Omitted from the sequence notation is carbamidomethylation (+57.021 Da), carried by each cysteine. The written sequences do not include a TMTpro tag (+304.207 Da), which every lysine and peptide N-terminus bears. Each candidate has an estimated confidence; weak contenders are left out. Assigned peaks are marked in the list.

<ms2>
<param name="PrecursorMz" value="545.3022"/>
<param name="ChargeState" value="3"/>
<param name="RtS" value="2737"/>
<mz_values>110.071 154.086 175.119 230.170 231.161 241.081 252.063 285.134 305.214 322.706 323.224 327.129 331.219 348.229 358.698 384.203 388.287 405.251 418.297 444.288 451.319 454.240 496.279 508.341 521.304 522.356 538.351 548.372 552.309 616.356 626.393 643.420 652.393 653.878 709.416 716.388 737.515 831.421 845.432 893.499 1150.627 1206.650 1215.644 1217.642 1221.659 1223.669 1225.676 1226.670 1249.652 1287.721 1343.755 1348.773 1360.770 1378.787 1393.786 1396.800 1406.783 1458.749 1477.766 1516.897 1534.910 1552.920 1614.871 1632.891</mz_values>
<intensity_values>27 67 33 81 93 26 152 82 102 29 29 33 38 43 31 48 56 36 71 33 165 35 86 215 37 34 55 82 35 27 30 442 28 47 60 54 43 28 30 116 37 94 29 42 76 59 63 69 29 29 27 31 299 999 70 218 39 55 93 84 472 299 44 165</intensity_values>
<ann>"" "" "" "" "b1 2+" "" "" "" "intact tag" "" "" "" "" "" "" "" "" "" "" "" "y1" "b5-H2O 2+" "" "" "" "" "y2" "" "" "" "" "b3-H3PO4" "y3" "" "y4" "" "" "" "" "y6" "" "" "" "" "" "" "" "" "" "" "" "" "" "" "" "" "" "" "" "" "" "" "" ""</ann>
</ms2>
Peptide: RLS(+79.97)PSGNSK
Confidence: very likely, 90%
Next best: RLSPS(+79.97)GNSK - long shot, 10%
PTMs: phosphorylation on S3
Intensity explained: 18%
Bond coverage: 6 of 8
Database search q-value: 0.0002
Source protein: Aprataxin and PNK-like factor (Aplf, Q9D842)
Taxon: Mus musculus
Precursor neutral mass: 1632.885 Da
Stretches of unproven order: L2-S3, P4-S5

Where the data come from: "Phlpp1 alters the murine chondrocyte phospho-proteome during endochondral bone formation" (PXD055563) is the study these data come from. The specimen is from Mus musculus. Protein digestion was performed with trypsin. The peptides were measured on Orbitrap Fusion Lumos.